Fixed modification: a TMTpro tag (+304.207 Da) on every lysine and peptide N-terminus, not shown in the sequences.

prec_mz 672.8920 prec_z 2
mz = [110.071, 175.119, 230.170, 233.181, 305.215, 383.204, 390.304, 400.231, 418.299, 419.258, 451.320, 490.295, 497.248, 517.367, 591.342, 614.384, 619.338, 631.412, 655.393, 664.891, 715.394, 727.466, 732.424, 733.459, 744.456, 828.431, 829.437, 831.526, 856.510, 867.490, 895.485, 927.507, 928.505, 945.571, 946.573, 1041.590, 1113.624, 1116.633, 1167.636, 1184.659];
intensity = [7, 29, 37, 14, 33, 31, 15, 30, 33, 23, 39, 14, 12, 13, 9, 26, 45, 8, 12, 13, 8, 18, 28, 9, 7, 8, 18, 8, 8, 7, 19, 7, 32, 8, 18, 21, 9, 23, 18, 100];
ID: LVNTVNPGAR (fairly high, 90%)
Elemental formula: C52[13C]7H102N16[15N]2O17; Theoretical neutral mass: 1343.7846 Da; Error: -11.3 ppm; Matched intensity: 32%; Backbone bonds with an ion: 6 of 9; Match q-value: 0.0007; Protein: Regulator of nonsense transcripts 1 (Upf1, Q9EPU0); Protein positions: 925-934; Residues whose order the peaks leave open: T4-V5, P7-A9
Assigned peaks: 175.12 y1 | 400.23 y4 | 828.43 y8 | 927.51 y9 | 418.30 b1 | 517.37 b2 | 631.41 b3 | 831.53 b5 | 945.57 b6 | 383.20 y4-NH3 | 497.25 y5-NH3 | 614.38 b3-NH3 | 390.30 a1 | 305.22 cleaved tag

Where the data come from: The origin of the sample is Mus musculus. Experimental condition: strain: C57BL/6J; genotype: wild type; mixed in run: ages 6, 15, 24 and 30 months. Proteins were proteolysed with trypsin. Instrument: Orbitrap Fusion Lumos.